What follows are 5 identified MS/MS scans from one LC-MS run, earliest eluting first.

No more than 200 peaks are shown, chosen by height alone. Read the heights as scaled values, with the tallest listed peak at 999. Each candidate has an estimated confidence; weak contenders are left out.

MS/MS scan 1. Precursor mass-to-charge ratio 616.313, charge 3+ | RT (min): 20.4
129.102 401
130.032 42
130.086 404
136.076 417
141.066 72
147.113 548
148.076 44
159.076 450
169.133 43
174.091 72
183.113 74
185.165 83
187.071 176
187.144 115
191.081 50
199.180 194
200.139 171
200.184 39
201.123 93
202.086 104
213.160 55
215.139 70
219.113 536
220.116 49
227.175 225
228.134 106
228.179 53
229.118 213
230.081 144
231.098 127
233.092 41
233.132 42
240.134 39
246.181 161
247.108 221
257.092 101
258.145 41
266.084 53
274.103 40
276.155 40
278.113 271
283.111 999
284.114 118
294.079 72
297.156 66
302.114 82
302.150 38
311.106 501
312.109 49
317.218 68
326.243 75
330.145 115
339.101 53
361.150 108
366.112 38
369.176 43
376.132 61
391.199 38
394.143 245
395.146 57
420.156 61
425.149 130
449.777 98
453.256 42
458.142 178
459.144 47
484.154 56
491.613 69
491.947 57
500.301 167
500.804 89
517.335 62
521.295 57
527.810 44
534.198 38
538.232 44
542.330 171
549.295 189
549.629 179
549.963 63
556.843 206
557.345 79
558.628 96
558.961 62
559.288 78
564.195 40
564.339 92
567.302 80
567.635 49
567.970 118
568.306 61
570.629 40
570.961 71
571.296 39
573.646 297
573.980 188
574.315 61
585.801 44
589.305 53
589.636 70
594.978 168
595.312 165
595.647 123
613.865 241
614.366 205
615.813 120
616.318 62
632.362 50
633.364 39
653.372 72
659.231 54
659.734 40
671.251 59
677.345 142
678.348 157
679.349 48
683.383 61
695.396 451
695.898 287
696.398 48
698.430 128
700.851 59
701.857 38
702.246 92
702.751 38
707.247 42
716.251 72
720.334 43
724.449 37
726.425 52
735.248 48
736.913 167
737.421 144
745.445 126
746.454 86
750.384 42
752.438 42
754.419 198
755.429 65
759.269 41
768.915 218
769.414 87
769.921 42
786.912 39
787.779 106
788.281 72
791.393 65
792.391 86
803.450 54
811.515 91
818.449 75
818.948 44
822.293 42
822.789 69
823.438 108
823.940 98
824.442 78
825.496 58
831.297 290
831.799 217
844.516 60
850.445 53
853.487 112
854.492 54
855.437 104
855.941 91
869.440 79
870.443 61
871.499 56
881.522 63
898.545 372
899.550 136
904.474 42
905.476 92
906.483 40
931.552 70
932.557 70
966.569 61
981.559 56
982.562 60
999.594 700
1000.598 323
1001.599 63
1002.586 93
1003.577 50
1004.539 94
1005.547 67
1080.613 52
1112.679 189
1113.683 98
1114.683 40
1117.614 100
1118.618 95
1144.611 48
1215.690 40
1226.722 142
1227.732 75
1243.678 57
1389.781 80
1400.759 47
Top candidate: M[+15.9949]YM[+15.9949]YNITSIRPQAVK (prob. 0.99)
Molecular formula: C81H131N21O24S2 | Species: Acetivibrio thermocellus
Ion assignments: 283.111 is a2, 999.594 is y9, 147.113 is y1, 311.106 is b2, 695.396 is y12^2+, 136.076 is imm Y, 130.086 is y1-NH3, 129.102 is y1-H2O, 898.545 is y8, 1000.598 is y9 isotope, 695.898 is y12^2+ isotope, 278.113 is YN internal, 394.143 is b3-CH4SO, 613.865 is y11^2+, 247.108 is b2-CH4SO, 768.915 is y13^2+, 556.843 is y10^2+, 614.366 is y11^2+ isotope, 1112.679 is y10, 458.142 is b3, 200.139 is NI-CO internal, 542.330 is y5, 594.978 is prec-CH4SO^3+, 500.301 is y9^2+, 736.913 is y13-CH4SO^2+, 595.312 is prec-CH4SO^3+ isotope, 246.181 is y2, 737.421 is y13-CH4SO^2+ isotope, 1226.722 is y11, 899.550 is y8 isotope, 425.149 is M[+15.9949]YN internal, 698.430 is y6, 595.647 is prec-CH4SO^3+ 2nd isotope, 284.114 is a2 isotope, 187.144 is IT-CO internal, 228.134 is NI internal, 449.777 is y8^2+, 1113.683 is y10 isotope, 201.123 is SI internal, 811.515 is y7, 500.804 is y9^2+ isotope, 769.414 is y13^2+ isotope, 567.302 is y14^3+, 1389.781 is y12, 557.345 is y10^2+ isotope, 1227.732 is y11 isotope, 818.449 is y14-CH4SO^2+, 183.113 is SI-H2O internal, 215.139 is IT internal, 317.218 is y3, 297.156 is PQA internal, 881.522 is y8-NH3, 1001.599 is y9 2nd isotope, 982.562 is y9-NH3, 671.251 is b5-CH4SO, 395.146 is b3-CH4SO isotope, 850.445 is y14^2+, 567.635 is y14^3+ isotope, 312.109 is b2 isotope, 696.398 is y12^2+ 2nd isotope, 735.248 is b5, 459.144 is b3 isotope, 538.232 is M[+15.9949]YNI internal, 818.948 is y14-CH4SO^2+ isotope, 769.921 is y13^2+ 2nd isotope, 453.256 is RPQA internal, 1114.683 is y10 2nd isotope, 391.199 is YNI internal
Probable co-eluting peptide: IDASVLDLKEK (2+, m/z 615.85): 229.118 is b2, 276.155 is y2, 517.335 is y4, 632.362 is y5, 745.445 is y6, 844.516 is y7, 931.552 is y8, 1002.586 is y9, 1117.614 is y10

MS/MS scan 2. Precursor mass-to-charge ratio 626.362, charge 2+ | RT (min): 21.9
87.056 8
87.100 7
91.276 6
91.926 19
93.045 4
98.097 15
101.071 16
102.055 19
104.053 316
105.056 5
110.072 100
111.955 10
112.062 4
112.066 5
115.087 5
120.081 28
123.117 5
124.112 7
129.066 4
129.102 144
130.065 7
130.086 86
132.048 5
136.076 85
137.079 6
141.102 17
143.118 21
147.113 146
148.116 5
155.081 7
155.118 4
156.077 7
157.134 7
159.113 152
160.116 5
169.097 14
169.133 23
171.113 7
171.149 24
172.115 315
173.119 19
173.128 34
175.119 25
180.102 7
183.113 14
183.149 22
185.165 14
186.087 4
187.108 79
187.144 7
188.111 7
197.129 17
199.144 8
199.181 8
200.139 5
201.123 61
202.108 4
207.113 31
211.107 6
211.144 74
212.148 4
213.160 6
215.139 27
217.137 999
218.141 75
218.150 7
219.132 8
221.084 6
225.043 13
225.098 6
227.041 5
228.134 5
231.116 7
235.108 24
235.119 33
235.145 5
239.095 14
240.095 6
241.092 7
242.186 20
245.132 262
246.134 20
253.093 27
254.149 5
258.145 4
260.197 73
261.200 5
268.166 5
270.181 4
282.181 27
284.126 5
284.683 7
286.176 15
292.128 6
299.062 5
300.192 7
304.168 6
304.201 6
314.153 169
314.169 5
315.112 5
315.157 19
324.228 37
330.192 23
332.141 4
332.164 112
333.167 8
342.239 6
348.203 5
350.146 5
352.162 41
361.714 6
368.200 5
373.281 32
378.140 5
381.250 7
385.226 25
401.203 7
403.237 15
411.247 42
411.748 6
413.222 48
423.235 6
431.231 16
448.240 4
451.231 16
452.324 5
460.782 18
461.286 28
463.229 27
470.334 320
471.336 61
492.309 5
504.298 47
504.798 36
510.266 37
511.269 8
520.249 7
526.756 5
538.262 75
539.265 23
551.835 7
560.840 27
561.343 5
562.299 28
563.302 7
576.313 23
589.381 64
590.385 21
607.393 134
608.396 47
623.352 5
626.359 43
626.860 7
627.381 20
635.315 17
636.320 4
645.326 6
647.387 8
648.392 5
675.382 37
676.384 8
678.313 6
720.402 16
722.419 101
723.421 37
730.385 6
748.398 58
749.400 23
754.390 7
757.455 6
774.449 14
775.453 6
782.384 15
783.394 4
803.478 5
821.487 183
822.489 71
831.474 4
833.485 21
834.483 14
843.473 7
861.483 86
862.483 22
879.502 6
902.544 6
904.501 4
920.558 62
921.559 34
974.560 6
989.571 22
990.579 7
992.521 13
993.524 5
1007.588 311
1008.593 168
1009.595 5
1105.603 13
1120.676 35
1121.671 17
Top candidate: MLSVVDHPLIK (prob. 0.99)
Molecular formula: C57H98N14O15S | Species: Coprothermobacter proteolyticus
Ion assignments: 217.137 is a2, 470.334 is y4, 104.053 is imm M, 1007.588 is y9, 245.132 is b2, 821.487 is y7, 314.153 is b3-H2O, 1008.593 is y9 isotope, 159.113 is SV-CO internal, 147.113 is y1, 129.102 is y1-H2O, 607.393 is y5, 332.164 is b3, 722.419 is y6, 110.072 is imm H, 130.086 is y1-NH3, 187.108 is SV internal, 218.141 is a2 isotope, 211.144 is PL internal, 260.197 is y2, 822.489 is y7 isotope, 920.558 is y8, 201.123 is LS internal, 471.336 is y4 isotope, 413.222 is b4-H2O, 608.396 is y5 isotope, 504.298 is y9^2+, 626.359 is prec^2+, 411.247 is y7^2+, 352.162 is VDH internal, 324.228 is PLI internal, 723.421 is y6 isotope, 504.798 is y9^2+ isotope, 1120.676 is y10, 921.559 is y8 isotope, 173.128 is LS-CO internal, 235.119 is HP internal, 373.281 is y3, 461.286 is HPLI internal, 463.229 is DHPL internal, 253.093 is DH internal, 560.840 is y10^2+, 282.181 is LSV-H2O internal, 171.149 is VV-CO internal, 989.571 is y9-H2O, 183.149 is PL-CO internal, 246.134 is b2 isotope, 242.186 is y2-H2O, 315.157 is b3-H2O isotope, 460.782 is y8^2+, 1121.671 is y10 isotope, 431.231 is b4, 451.231 is VVDH internal, 286.176 is SVV internal, 782.384 is b7, 403.237 is a4, 183.113 is LS-H2O internal, 169.097 is SV-H2O internal, 992.521 is b9, 1105.603 is b10, 333.167 is b3 isotope, 199.144 is VV internal, 626.860 is prec^2+ isotope, 401.203 is SVVD internal, 551.835 is y10-H2O^2+, 990.579 is y9-H2O isotope, 754.390 is a7, 188.111 is SV internal isotope, 300.192 is LSV internal, 645.326 is b6, 411.748 is y7^2+ isotope, 304.201 is y5^2+, 225.098 is DH-CO internal, 902.544 is y8-H2O, 304.168 is a3, 361.714 is y6^2+, 314.169 is VVD internal, 452.324 is y4-H2O, 348.203 is HPL internal, 268.166 is SVV-H2O internal, 1009.595 is y9 2nd isotope, 561.343 is y10^2+ isotope, 160.116 is SV-CO internal isotope, 148.116 is y1 isotope, 993.524 is b9 isotope, 350.146 is DHP internal, 261.200 is y2 isotope, 803.478 is y7-H2O, 105.056 is imm M isotope, 783.394 is b7 isotope, 212.148 is PL internal isotope

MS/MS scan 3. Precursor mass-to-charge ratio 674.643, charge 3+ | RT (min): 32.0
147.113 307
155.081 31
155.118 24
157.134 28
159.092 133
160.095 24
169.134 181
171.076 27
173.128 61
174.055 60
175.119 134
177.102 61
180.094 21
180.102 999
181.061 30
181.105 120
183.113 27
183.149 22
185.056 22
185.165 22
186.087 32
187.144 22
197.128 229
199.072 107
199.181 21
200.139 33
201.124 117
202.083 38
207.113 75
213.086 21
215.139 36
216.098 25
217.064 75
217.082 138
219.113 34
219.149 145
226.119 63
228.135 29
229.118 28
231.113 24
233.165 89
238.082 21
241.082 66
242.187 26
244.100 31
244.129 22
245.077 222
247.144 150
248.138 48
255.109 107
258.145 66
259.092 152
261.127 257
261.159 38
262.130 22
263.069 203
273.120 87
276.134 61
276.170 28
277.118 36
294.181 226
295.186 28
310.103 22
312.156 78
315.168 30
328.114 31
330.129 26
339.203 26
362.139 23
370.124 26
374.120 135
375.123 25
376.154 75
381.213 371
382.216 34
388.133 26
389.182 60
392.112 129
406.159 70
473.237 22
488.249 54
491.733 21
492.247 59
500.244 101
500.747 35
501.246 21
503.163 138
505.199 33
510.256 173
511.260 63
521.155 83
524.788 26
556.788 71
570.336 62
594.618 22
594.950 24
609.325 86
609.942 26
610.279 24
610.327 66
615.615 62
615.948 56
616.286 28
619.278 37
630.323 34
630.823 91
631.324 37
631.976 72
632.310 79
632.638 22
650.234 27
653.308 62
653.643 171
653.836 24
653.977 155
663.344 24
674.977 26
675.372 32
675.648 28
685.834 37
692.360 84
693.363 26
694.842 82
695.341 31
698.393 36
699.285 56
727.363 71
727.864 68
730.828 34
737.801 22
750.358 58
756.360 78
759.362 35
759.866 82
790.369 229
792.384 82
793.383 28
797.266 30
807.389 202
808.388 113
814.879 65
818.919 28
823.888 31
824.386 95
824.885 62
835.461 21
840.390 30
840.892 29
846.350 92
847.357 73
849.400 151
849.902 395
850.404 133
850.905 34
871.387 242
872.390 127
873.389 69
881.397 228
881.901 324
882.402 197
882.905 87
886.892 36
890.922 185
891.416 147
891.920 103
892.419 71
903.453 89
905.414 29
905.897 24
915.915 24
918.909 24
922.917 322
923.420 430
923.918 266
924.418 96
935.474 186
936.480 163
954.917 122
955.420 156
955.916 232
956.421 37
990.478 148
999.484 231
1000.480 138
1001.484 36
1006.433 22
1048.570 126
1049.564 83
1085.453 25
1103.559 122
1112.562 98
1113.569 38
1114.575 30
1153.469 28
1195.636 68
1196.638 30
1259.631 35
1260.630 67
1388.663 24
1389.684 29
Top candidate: IM[+15.9949]DEEEFLKDM[+15.9949]VESFK (prob. 0.99)
Molecular formula: C88H136N18O32S2 | Species: Acetivibrio thermocellus
Ion assignments: 923.420 is y15-CH4SO^2+ isotope, 381.213 is y3, 881.901 is y14^2+ isotope, 922.917 is y15-CH4SO^2+, 147.113 is y1, 923.918 is y15-CH4SO^2+ 2nd isotope, 261.127 is b2, 871.387 is y7, 955.916 is y15^2+ 2nd isotope, 999.484 is y8, 197.128 is b2-CH4SO, 881.397 is y14^2+, 294.181 is y2, 807.389 is y7-CH4SO, 882.402 is y14^2+ 2nd isotope, 510.256 is y4, 955.420 is y15^2+ isotope, 849.400 is y14-CH4SO^2+, 503.163 is DEEE internal, 1000.480 is y8 isotope, 374.120 is DEE internal, 392.112 is M[+15.9949]DE internal, 872.390 is y7 isotope, 1048.570 is y9-CH4SO, 954.917 is y15^2+, 808.388 is y7-CH4SO isotope, 500.244 is y8^2+, 1112.562 is y9, 924.418 is y15-CH4SO^2+ 3rd isotope, 846.350 is b7-CH4SO, 882.905 is y14^2+ 3rd isotope, 609.325 is y5, 692.360 is y6-CH4SO, 521.155 is M[+15.9949]DEE internal, 694.842 is y11^2+, 756.360 is y6, 312.156 is b3-CH4SO, 376.154 is b3, 847.357 is b7-CH4SO isotope, 556.788 is y9^2+, 727.363 is y12-CH4SO^2+, 406.159 is EEF internal, 873.389 is y7 2nd isotope, 727.864 is y12-CH4SO^2+ isotope, 1195.636 is y10-CH4SO, 610.327 is y5 isotope, 814.879 is y13-H2O^2+, 511.260 is y4 isotope, 653.308 is prec-CH4SO^3+, 492.247 is y4-H2O, 750.358 is y12-H2O^2+, 699.285 is b6-CH4SO, 1113.569 is y9 isotope, 956.421 is y15^2+ 3rd isotope, 685.834 is y11-H2O^2+, 1001.484 is y8 2nd isotope, 1259.631 is y10, 759.362 is y12^2+, 500.747 is y8^2+ isotope, 630.323 is y10^2+, 382.216 is y3 isotope, 505.199 is b4, 695.341 is y11^2+ isotope, 823.888 is y13^2+, 1196.638 is y10-CH4SO isotope, 1114.575 is y9 2nd isotope, 276.170 is y2-H2O, 295.186 is y2 isotope, 370.124 is EEE-H2O internal, 388.133 is EEE internal, 524.788 is y9-CH4SO^2+, 693.363 is y6-CH4SO isotope, 375.123 is DEE internal isotope, 362.139 is DM[+15.9949]V internal, 262.130 is b2 isotope, 491.733 is y8-NH3^2+, 501.246 is y8^2+ 2nd isotope

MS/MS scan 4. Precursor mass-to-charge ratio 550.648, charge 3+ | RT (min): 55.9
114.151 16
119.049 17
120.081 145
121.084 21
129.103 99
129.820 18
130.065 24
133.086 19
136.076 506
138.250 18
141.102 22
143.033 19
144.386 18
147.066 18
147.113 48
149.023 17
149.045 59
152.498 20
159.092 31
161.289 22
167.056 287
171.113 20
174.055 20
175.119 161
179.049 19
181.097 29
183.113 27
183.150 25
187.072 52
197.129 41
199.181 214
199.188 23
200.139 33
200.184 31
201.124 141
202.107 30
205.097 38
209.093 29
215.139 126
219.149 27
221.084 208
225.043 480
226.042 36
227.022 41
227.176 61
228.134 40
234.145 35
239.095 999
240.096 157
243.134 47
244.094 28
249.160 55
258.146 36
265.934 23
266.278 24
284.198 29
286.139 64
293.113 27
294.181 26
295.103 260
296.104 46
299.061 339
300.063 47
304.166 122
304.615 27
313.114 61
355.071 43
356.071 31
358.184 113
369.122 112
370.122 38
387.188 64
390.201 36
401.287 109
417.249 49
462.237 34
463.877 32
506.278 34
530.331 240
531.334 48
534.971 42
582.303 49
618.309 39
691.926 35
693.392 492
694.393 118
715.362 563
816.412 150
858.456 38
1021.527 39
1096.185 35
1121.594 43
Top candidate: LIGFVVNDVYEIIR (prob. 0.98)
Molecular formula: C78H124N18O21 | Species: Acetivibrio thermocellus
Ion assignments: 136.076 is imm Y, 693.392 is y5, 530.331 is b5, 199.181 is a2, 175.119 is y1, 120.081 is imm F, 304.166 is GFV internal, 694.393 is y5 isotope, 401.287 is y3, 227.176 is b2, 417.249 is IGFV internal, 531.334 is b5 isotope, 1021.527 is y8, 858.456 is b8, 200.184 is a2 isotope, 284.198 is b3, 121.084 is imm F isotope

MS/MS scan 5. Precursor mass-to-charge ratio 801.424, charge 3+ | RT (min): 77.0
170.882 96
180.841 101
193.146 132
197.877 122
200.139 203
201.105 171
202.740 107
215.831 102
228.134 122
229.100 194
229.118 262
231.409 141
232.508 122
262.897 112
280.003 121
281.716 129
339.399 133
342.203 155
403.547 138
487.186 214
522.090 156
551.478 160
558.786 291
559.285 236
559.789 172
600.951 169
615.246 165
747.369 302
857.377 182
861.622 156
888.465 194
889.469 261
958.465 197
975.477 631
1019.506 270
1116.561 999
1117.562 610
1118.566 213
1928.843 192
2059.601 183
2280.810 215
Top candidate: NLQDYILDIVVPMEEQIEIK (prob. 0.90)
Molecular formula: C108H176N24O35S | Species: Acetivibrio thermocellus
Ion assignments: 1116.561 is y9, 975.477 is b8, 1117.562 is y9 isotope, 747.369 is b6, 558.786 is y9^2+, 1019.506 is y8, 229.118 is LD internal, 559.285 is y9^2+ isotope, 487.186 is PMEE internal, 1118.566 is y9 2nd isotope, 200.139 is a2, 888.465 is y7, 229.100 is PM internal, 559.789 is y9^2+ 2nd isotope, 201.105 is PM-CO internal, 615.246 is PMEEQ internal, 342.203 is ILD internal, 228.134 is b2

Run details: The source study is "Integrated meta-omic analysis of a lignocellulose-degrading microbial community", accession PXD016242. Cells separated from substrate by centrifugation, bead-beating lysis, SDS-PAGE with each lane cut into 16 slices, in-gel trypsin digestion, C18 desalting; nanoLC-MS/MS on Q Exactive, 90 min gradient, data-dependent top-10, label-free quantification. Sample details: organism: SEM1b microbial consortium (Ruminiclostridium thermocellum, Coprothermobacter proteolyticus, Methanothermobacter thermautotrophicus and others); material: cells from culture; medium: spruce cellulose medium; time: 13 h. Cleaved with trypsin. Acquired on Q Exactive with HCD.